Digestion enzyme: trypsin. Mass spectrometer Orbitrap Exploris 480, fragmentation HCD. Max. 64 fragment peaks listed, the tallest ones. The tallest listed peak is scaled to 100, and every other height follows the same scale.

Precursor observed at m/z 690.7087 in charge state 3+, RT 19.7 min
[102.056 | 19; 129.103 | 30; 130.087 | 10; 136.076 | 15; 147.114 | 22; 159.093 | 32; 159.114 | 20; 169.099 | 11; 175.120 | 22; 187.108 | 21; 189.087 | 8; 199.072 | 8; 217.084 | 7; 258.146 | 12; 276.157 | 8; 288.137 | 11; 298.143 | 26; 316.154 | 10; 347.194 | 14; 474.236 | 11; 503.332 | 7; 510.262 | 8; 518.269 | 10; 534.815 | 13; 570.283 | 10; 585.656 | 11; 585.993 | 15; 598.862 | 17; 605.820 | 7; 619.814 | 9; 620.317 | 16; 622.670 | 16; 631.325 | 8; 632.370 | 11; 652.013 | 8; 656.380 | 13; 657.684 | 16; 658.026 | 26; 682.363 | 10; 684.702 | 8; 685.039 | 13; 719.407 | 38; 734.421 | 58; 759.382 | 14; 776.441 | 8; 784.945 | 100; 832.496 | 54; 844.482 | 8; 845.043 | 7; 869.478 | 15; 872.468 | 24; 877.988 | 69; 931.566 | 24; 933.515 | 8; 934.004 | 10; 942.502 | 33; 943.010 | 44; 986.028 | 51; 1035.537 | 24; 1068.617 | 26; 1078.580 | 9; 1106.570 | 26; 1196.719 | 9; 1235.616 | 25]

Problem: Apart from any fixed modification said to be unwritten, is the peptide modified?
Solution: None to report.

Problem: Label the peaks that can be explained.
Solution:
175.120 → y1 +R
503.332 → y4 +TVK
632.370 → y5 +E
719.407 → y6 +S
832.496 → y7 +L
931.566 → y8 +V
1068.617 → y9 +H
534.815 → y9^2+
1196.719 → y10 +K
598.862 → y10^2+
656.380 → y11^2+ +D
734.421 → y13^2+ +GV
784.945 → y14^2+ +T
877.988 → y15^2+ +W
585.656 → y15^3+
942.502 → y16^2+ +E
986.028 → y17^2+ +S
657.684 → y17^3+
187.108 → b2 +VS
316.154 → b3 +E
759.382 → b7
570.283 → b10^2+ +DKH
619.814 → b11^2+ +V
776.441 → y14-NH3^2+
869.478 → y15-NH3^2+
933.515 → y16-H2O^2+
934.004 → y16-NH3^2+
169.099 → b2-H2O
298.143 → b3-H2O
159.114 → a2
684.702 → precursor-H2O^3+
685.039 → precursor-NH3^3+
189.087 → SE-CO internal
199.072 → SE-H2O internal
217.084 → SE internal
258.146 → TGV internal
288.137 → WT internal
102.056 → Imm-E
159.093 → Imm-W
585.993 → y15^3+ iso1
943.010 → y16^2+ iso1

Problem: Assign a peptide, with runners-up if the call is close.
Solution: VSEWTGVDKHVLSETVKR
Confidence: confident, 99%
Not ruled out: none
Probably mixed in: MTRLEQIYAEK, charge 2, m/z 691.37; its peaks: y1 147.114, y2 276.157, y3 347.194, y4 510.262, b5 631.325, b7 872.468, b8 1035.537, b9 1106.570, b10 1235.616